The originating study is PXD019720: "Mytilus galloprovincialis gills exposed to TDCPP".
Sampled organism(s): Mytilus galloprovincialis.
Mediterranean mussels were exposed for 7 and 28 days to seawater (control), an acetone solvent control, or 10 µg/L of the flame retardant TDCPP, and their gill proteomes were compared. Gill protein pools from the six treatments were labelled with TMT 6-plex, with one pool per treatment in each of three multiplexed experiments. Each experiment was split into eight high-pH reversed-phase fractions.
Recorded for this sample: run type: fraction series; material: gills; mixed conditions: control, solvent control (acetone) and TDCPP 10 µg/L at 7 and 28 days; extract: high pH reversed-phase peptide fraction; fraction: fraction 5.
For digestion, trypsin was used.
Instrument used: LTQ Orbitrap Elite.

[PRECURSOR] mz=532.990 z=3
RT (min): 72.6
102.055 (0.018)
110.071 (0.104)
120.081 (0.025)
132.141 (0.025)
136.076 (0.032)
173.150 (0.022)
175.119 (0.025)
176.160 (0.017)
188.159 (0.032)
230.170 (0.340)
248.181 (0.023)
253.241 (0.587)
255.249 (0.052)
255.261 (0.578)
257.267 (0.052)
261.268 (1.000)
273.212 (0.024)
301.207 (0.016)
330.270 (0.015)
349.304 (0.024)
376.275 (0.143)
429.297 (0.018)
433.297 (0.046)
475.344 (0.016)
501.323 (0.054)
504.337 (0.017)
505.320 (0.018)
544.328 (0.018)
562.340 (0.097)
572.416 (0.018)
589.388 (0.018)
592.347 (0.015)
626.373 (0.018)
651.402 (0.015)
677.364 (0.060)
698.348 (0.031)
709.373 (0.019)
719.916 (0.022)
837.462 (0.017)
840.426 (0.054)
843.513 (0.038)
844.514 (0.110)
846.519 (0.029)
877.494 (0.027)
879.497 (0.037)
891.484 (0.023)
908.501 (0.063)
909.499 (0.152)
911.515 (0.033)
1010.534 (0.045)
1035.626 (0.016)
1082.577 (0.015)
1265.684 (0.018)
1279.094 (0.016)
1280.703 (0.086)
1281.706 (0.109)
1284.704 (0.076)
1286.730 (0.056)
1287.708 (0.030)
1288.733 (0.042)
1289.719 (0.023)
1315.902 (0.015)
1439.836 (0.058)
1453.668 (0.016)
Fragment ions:
102.055 imm(E)
136.076 imm(Y)
230.170 whole tag
376.275 y1
433.297 y2
544.328 y3-H2O
562.340 y3
677.364 y4
840.426 y5
1010.534 y7
1035.626 b5
Proposed peptide: [+229.1629]-K[+229.1629]GLYDEGK[+229.1629] 0.90
Chemical formula: C64[13C]12H124N13[15N]3O20
Monoisotopic mass: 1595.9491 Da
Share of listed intensity explained: 18%
Backbone bonds with an ion: 6 of 7
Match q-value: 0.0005
Protein match: Transglutaminase 1 (MGAL_10B017019, A0A8B6CK43)
Protein positions: 466-473
Observed mass: 1595.948 Da
Residues the ladder does not order: G2-L3